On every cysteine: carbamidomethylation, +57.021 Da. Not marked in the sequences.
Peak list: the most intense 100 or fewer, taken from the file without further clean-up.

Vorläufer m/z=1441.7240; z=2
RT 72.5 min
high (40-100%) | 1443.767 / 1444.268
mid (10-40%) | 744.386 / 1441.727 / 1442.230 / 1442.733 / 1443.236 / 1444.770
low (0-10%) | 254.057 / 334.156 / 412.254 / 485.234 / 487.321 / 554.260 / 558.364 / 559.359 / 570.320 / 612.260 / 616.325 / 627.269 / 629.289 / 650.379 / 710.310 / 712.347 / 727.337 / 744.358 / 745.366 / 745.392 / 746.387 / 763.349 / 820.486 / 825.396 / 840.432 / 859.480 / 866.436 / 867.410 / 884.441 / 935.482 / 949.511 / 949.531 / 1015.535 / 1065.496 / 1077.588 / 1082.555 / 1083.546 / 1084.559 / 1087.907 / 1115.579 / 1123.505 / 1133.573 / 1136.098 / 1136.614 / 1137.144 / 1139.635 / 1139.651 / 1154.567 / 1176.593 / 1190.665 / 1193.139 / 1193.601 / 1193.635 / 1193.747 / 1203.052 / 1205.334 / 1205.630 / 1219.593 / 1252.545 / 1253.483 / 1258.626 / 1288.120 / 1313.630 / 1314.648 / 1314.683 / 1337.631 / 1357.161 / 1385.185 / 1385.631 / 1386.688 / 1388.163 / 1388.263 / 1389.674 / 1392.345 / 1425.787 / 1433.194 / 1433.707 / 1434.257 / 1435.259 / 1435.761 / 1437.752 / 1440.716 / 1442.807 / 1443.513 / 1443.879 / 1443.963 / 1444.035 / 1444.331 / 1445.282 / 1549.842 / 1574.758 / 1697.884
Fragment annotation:
ion	m/z
y7	744.386
y10 +SAI	1015.535
y15	1574.758
b7	727.337
b8 +L	840.432
b10 +LE	1082.555
b13 +LLE	1437.752
b7-NH3	710.310
b9-H2O	935.482
prec-NH3++	1433.194
prec++	1441.727
y7 iso1	745.392
prec-NH3++ iso1	1433.707
prec++ iso1	1442.230
prec++ iso2	1442.733
prec++ iso3	1443.236
Shortlist:
  QENANAVLLELLEDTDVSAIPSEVQGK, probability 90%
Modifications: none; Calculated monoisotopic mass: 2881.4557 Da; Share of listed intensity explained: 27%; Backbone bonds with an ion: 7 of 26; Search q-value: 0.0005

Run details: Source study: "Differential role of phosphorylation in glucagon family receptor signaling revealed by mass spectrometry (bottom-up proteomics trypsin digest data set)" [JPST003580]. The sample was sourced from Homo sapiens. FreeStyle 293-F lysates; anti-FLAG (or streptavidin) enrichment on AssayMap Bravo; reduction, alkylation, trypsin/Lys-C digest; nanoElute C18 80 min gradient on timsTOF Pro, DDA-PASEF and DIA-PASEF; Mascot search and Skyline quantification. The sample: strain: FreeStyle 293-F; material: cells; treatment: glucagon (1-29); dose: 1 µM; time: 10 min. Protein cleavage by trypsin.